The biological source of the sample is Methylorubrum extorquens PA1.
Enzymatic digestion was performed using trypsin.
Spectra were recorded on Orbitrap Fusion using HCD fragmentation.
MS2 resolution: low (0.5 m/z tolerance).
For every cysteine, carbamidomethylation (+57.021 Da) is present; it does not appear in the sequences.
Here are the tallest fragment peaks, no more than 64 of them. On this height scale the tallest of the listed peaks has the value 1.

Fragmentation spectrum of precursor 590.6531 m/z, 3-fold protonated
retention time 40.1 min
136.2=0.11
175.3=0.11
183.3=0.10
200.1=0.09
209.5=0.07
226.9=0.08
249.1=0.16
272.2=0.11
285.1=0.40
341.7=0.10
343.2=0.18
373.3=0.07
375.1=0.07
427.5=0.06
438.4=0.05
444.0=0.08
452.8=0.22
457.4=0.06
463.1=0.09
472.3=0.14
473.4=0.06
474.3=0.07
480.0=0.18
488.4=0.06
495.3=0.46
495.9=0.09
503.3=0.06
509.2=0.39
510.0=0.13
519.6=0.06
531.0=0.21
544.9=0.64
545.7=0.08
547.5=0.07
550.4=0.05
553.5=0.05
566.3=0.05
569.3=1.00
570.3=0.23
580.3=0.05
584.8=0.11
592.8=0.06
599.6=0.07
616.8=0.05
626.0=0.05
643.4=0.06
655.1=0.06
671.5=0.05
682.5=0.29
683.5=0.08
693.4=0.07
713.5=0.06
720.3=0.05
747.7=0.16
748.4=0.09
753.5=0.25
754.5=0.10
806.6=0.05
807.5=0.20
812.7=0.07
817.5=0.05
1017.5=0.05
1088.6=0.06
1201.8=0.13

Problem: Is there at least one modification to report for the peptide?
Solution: No reportable modification.

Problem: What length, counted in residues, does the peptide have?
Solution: 17 residues.

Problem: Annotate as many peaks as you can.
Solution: 272.2 y2 +PR | 343.2 y3 +A | 472.3 y4 +E | 569.3 y5 +P | 285.1 y5^2+ | 682.5 y6 +L | 341.7 y6^2+ | 753.5 y7 +A | 643.4 y13^2+ | 747.7 y15^2+ +AH | 693.4 b6 | 807.5 b8 +GG | 452.8 b9^2+ +P | 1017.5 b10 +L | 509.2 b10^2+ | 1088.6 b11 +A | 544.9 b11^2+ | 1201.8 b12 +L | 249.1 a2 | 584.8 prec-H2O^3+ | 136.2 Imm-Y | 570.3 y5 isotope | 683.5 y6 isotope | 754.5 y7 isotope

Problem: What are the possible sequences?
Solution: YLAHAHGGPLALPEAPR, secure, 99%

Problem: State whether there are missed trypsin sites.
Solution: No site was missed.

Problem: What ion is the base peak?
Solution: The ion y5 gives the peak at m/z 569.3; it corresponds to the last 5 residues (PEAPR), charge 1+.

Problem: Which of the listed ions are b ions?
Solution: b6, b8, b9, b10, b11 and b12.